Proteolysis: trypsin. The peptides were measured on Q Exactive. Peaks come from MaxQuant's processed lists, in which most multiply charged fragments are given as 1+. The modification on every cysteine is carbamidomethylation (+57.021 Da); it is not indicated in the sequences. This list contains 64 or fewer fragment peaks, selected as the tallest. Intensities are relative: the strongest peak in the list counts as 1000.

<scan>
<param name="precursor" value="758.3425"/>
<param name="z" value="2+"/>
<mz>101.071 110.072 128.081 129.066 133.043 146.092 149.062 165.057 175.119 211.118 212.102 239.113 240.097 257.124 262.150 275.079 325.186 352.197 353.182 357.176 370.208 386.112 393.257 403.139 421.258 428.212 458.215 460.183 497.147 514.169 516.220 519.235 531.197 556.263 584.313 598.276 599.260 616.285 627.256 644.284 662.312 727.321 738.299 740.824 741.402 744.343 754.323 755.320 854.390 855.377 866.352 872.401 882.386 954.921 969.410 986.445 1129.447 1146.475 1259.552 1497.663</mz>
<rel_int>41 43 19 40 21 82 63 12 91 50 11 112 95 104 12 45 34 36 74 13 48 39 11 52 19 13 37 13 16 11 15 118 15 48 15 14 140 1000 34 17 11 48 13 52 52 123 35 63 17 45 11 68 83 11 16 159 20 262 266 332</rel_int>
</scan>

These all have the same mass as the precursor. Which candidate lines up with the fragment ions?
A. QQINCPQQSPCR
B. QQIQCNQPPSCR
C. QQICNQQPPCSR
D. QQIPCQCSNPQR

Option C.

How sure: confident, 99%
Peaks accounted for:
mz,ion
101.071,a1
133.043,imm. C(cam)
175.119,y1
239.113,b2-H2O
240.097,b2-NH3
257.124,b2
262.150,y2
275.079,CN internal
352.197,b3-H2O
353.182,b3-NH3
370.208,b3
403.139,CNQ internal
516.220,QICN internal
519.235,y4
531.197,CNQQ internal
598.276,y5-H2O
599.260,y5-NH3
616.285,y5
627.256,b5-NH3
644.284,b5
727.321,y6-NH3
744.343,y6
754.323,b6-H2O
755.320,b6-NH3
854.390,y7-H2O
855.377,y7-NH3
872.401,y7
882.386,b7-H2O
969.410,y8-NH3
986.445,y8
1129.447,y9-NH3
1146.475,y9
1259.552,y10